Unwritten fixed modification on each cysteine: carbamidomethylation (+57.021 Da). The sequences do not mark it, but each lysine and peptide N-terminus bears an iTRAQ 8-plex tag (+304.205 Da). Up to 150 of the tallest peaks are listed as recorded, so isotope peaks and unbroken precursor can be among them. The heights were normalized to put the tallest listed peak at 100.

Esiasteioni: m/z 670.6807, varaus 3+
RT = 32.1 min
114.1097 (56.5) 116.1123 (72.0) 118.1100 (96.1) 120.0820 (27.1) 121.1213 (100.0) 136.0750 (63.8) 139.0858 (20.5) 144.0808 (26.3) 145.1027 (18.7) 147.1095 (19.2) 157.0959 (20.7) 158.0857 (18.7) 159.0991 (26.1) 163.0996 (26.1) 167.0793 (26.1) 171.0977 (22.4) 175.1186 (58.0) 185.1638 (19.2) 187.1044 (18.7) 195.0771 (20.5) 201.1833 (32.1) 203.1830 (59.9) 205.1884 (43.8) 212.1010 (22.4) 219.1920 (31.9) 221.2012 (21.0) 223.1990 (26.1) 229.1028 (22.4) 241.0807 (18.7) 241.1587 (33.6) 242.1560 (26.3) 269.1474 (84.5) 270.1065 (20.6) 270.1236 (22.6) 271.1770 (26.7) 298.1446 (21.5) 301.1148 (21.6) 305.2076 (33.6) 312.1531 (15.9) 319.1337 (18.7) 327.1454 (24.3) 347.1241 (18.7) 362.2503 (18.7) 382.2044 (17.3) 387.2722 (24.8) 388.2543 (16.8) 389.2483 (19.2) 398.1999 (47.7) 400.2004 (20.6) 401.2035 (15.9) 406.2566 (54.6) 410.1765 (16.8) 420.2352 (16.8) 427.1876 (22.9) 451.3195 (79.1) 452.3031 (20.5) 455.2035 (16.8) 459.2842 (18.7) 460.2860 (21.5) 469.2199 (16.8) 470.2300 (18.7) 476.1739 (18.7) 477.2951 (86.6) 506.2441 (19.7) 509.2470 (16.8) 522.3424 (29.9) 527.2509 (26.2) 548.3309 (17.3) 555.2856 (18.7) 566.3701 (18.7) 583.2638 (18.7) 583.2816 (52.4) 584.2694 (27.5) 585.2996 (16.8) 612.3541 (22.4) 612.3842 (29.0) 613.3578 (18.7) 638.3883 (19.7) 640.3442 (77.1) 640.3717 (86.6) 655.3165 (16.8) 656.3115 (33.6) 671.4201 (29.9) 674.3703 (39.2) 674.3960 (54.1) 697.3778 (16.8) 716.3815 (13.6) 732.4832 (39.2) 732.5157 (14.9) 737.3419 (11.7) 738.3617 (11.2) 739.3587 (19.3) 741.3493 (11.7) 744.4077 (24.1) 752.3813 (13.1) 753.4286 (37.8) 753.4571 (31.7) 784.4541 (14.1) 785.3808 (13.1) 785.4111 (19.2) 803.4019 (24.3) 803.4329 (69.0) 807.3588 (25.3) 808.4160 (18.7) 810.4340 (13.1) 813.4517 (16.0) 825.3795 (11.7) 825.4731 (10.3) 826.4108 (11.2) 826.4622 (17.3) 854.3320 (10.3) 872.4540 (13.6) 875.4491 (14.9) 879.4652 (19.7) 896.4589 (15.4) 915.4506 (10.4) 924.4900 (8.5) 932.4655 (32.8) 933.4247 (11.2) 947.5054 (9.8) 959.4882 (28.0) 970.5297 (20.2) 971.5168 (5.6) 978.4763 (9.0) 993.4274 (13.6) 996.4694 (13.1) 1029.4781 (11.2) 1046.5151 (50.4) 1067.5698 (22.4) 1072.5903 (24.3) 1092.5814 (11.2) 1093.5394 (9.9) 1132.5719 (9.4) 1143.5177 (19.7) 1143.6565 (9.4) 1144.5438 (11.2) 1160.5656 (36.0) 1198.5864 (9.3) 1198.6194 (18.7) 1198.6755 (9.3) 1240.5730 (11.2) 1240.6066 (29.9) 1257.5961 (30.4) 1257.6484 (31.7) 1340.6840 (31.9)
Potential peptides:
1. TAYLPNNEEGTEVLR	very strong, 99%
Modifications: only the fixed ones
Calculated mass: 2009.0372 Da
Precursor mass error: -8.4 ppm
Share of listed intensity explained: 30%
Bond coverage: 11 of 14
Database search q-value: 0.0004
Protein match: E3 ubiquitin-protein ligase (DTX3L, A0ABI7Z3F3)
Position in protein: 659-673
Observed mass: 2009.020 Da
Order taken from the database: G10-E12, V13-L14
Fragment assignments:
ion	m/z
reporter	114.1097
reporter	116.1123
reporter	118.1100
reporter	121.1213
imm(Y)	136.0750
y1	175.1186
y2-NH3	271.1770
y3	387.2722
b1	406.2566
b2-H2O	459.2842
b2	477.2951
a3	612.3541
b3	640.3717
y6	674.3960
b4	753.4571
y7-H2O	785.4111
y7	803.4329
y8-NH3	915.4506
y8	932.4655
b6-NH3	947.5054
y9-NH3	1029.4781
y9	1046.5151
y10-NH3	1143.5177
y10	1160.5656
y11-NH3	1240.5730
y11	1257.5961

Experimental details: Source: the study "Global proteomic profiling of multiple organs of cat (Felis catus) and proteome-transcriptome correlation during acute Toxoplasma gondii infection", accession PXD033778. This one is from Felis catus. Proteolysis was carried out with trypsin. The peptides were measured on TripleTOF 5600.